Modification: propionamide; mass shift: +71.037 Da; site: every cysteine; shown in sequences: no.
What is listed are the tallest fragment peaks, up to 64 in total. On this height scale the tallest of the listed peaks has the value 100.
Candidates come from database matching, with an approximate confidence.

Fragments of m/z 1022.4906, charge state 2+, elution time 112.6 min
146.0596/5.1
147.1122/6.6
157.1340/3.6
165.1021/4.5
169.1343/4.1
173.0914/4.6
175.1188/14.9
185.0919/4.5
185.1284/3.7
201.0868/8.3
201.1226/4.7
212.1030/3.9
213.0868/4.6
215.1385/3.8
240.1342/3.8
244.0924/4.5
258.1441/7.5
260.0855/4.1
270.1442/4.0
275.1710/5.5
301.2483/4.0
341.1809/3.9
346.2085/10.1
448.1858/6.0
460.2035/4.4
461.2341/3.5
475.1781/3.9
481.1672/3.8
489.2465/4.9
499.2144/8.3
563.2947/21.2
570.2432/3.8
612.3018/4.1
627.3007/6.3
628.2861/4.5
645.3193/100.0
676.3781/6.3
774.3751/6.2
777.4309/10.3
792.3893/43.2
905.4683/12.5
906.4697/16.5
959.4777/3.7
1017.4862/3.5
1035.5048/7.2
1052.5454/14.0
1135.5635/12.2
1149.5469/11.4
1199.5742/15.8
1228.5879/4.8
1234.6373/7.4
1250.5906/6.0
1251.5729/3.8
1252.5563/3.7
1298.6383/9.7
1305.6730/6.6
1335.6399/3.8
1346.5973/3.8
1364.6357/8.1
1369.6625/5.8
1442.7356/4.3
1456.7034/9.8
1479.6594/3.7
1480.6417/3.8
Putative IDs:
* LSSGDQSAVM[+15.9949]FLFPSDAQK	0.99
Chemical formula: C89H138N22O31S | Theoretical neutral mass: 2042.9619 Da | Mass error: +2.3 ppm | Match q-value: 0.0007 | Observed mass: 2042.967 Da | Order not fixed by the main ion series: L1-S2, S3-D5, P14-S15
What each peak is:
- y6+, 645.32
- y7+, 792.39
- y10+, 1199.57
- y9+, 1052.55
- y8+, 905.47
- y3+, 346.21
- y13+, 1456.70
- y11+, 1298.64
- PSDAQ internal, 499.21
- y2-NH3+, 258.14
- y11-CH4SO+, 1234.64
- y9-NH3+, 1035.50
- y12-CH4SO+, 1305.67
- y1+, 147.11
- y6-H2O+, 627.30
- y7-H2O+, 774.38
- y12+, 1369.66
- y2+, 275.17
- b2+, 201.12
- y6-NH3+, 628.29
- PS internal, 185.09
- DQ internal, 244.09
- b5+, 460.20
- SGD internal, 260.09
- b3-H2O+, 270.14
- b6-H2O+, 570.24
- b14-NH3+, 1479.66
- y4+, 461.23

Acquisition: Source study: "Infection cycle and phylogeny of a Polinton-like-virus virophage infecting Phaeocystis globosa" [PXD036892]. Sample details: method: Q Exactive HF. Digest: trypsin. For these spectra the fragmentation method was HCD.